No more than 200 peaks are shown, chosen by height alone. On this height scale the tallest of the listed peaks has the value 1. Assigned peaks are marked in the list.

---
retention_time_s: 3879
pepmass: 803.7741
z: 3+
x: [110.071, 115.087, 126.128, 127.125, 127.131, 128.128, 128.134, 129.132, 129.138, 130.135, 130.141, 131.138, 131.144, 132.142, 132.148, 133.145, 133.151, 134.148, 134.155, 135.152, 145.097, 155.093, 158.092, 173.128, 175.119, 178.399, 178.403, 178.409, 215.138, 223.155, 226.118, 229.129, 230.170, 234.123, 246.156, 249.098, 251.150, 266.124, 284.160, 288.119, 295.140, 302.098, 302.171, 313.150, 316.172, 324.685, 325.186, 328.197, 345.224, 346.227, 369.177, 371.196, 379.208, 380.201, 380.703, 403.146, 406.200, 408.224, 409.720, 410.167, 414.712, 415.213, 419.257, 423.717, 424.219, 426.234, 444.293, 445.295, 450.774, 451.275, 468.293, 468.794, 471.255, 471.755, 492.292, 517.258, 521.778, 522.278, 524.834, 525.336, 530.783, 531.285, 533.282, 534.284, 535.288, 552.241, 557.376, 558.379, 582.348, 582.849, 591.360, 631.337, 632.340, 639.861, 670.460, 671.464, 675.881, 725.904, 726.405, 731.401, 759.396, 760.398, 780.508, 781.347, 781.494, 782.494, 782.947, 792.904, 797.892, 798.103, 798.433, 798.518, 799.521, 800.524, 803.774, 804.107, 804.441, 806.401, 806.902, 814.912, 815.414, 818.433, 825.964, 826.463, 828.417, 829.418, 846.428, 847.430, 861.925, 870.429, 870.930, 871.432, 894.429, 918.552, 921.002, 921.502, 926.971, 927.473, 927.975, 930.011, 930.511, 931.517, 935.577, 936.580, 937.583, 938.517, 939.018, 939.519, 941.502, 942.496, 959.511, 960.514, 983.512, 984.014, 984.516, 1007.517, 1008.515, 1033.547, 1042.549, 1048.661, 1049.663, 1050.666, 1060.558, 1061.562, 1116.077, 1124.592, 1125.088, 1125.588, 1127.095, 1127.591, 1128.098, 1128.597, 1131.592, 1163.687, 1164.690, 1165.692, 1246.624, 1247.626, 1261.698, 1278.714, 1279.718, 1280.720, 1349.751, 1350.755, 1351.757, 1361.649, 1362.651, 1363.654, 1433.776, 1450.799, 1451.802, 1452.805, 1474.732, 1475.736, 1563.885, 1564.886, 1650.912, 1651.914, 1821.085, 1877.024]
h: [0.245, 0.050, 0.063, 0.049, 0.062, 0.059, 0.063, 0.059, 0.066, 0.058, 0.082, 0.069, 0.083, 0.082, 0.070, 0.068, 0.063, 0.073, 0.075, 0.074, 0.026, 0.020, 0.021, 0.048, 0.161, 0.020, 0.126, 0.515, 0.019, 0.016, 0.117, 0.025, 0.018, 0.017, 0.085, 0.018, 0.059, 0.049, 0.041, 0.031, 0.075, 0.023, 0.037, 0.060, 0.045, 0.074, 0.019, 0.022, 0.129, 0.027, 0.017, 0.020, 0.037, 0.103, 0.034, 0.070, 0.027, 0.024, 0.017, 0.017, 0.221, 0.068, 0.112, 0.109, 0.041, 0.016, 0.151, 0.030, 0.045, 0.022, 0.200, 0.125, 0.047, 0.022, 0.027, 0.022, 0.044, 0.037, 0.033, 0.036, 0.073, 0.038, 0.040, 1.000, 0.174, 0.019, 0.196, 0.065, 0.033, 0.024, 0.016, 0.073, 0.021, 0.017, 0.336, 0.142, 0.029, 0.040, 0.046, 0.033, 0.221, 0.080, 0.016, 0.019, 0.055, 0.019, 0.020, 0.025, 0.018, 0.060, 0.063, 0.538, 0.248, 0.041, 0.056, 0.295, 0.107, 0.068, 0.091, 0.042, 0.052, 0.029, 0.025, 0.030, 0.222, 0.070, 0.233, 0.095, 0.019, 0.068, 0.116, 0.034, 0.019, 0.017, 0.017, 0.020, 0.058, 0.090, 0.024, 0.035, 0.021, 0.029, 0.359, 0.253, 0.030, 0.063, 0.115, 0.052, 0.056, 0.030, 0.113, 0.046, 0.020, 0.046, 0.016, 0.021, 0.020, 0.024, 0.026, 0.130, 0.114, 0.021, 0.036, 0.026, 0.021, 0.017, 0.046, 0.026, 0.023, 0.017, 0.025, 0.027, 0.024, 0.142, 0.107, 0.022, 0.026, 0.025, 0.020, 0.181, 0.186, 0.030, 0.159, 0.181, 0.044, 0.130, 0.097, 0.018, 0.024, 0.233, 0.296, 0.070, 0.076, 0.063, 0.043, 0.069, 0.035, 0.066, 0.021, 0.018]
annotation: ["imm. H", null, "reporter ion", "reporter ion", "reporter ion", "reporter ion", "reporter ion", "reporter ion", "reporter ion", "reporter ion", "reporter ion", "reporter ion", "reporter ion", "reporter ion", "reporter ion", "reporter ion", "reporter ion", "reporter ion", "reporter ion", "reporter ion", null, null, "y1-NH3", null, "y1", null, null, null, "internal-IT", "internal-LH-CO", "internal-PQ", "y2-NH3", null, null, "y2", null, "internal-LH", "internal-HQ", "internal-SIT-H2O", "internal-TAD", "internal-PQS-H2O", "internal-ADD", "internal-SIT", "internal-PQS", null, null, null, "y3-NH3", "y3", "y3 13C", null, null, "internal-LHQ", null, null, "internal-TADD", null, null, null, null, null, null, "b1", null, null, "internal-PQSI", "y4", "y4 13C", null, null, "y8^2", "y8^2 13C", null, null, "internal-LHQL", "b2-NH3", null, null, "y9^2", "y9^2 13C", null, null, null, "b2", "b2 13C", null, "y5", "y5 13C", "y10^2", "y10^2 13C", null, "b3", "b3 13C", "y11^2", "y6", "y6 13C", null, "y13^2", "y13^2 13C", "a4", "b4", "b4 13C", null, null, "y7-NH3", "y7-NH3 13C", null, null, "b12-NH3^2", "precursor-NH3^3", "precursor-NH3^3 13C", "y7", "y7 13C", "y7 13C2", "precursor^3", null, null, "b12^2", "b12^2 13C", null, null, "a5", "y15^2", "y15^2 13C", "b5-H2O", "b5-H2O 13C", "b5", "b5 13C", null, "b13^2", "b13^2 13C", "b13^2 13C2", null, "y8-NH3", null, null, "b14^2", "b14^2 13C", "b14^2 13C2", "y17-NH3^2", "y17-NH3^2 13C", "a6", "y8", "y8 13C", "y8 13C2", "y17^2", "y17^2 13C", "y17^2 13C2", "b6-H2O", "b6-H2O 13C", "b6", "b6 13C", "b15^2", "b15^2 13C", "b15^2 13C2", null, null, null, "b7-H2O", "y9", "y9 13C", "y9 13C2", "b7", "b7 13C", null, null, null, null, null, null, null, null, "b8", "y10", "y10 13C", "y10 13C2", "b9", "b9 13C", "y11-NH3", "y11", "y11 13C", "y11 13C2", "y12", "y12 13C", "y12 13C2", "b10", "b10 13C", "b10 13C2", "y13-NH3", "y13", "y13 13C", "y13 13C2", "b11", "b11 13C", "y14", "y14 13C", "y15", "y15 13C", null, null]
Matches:
* [TMTpro]-NDPQSITADDLHQLLVVAR	99%
Modified residues: a TMTpro tag on the N-terminus | Chemical formula: C98[13C]7H174N28[15N]2O34 | Theoretical neutral mass: 2408.2984 Da | Precursor error: +0.8 ppm | Intensity explained: 80% | Backbone bonds with an ion: 18 of 18 | Taxon: Homo sapiens

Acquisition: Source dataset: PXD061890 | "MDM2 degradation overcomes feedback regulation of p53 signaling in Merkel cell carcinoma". Sample origin: Homo sapiens. Enzyme used for proteolysis: trypsin. Spectra were acquired by HCD fragmentation; the instrument was Orbitrap Fusion Lumos.